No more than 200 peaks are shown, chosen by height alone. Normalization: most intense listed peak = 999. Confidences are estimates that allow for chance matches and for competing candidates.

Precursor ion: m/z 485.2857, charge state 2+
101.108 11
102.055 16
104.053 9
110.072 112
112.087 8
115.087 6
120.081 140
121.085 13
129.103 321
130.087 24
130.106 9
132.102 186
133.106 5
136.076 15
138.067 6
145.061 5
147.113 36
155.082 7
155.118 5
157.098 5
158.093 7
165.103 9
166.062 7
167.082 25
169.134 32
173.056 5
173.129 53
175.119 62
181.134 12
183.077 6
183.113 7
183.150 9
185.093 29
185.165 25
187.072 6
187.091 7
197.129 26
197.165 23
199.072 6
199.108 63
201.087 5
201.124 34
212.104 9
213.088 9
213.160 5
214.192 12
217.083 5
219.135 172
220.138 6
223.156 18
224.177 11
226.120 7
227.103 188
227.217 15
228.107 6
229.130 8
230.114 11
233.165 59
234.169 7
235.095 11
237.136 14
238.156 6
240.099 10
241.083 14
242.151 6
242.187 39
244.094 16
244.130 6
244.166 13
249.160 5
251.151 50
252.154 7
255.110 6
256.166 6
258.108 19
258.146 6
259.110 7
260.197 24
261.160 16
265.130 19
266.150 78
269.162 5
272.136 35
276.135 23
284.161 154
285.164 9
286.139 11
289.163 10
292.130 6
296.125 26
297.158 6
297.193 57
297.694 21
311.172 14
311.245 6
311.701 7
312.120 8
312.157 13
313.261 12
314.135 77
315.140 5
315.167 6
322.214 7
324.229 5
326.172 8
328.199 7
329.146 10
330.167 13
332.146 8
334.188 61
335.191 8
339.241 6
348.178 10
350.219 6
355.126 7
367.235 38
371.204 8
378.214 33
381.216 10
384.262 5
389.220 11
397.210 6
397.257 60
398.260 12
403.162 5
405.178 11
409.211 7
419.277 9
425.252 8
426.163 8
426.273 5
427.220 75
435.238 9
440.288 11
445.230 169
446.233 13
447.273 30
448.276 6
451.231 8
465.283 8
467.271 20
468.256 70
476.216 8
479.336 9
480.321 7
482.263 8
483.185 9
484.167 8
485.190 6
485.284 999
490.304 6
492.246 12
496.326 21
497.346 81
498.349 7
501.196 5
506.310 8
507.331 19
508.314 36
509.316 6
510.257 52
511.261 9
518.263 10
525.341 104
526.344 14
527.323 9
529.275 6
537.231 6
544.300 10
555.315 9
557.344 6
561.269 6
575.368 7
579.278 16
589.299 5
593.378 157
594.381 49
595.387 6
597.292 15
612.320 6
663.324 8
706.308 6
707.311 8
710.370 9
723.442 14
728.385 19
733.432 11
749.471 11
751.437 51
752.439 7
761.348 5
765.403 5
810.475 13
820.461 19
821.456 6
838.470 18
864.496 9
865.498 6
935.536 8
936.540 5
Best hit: KIPSVPESL (prob. 0.99)
Modified residues: none; Theoretical neutral mass: 968.5542 Da; Precursor error: +2.7 ppm; Backbone bonds with an ion: 7 of 8; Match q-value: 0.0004; Source protein: Large ribosomal subunit protein uL30 (rpl7, Q6Q417); Species: Danio rerio; Peptide ends: one end was not made by the enzyme; Stretches of unproven order: K1-I2
Annotated peaks: 132.10 y1, 219.14 y2, 348.18 y3, 445.23 y4, 544.30 y5, 728.39 y7, 242.19 b2, 339.24 b3, 426.27 b4, 525.34 b5, 311.70 b6++, 751.44 b7, 838.47 b8, 201.12 y2-H2O, 330.17 y3-H2O, 427.22 y4-H2O, 710.37 y7-H2O, 224.18 b2-H2O, 322.21 b3-NH3, 507.33 b5-H2O, 508.31 b5-NH3, 733.43 b7-H2O, 820.46 b8-H2O, 101.11 a1, 214.19 a2, 311.25 a3, 497.35 a5, 723.44 a7, 810.48 a8, 485.28 prec++, 266.15 internal PSV-H2O, 284.16 internal PSV, 296.13 internal PES-H2O, 314.14 internal PES, 326.17 internal VPE, 381.22 internal PSVP, 510.26 internal PSVPE, 597.29 internal PSVPES, 102.06 immonium E, 133.11 y1 13C, 220.14 y2 13C, 285.16 internal PSV 13C, 315.14 internal PES 13C, 446.23 y4 13C, 498.35 a5 13C, 509.32 b5-NH3 13C, 511.26 internal PSVPE 13C, 526.34 b5 13C, 752.44 b7 13C

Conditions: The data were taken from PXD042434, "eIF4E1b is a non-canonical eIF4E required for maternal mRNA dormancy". Taxon: Danio rerio. The sample was digested using trypsin. The experiment used HCD for fragmentation.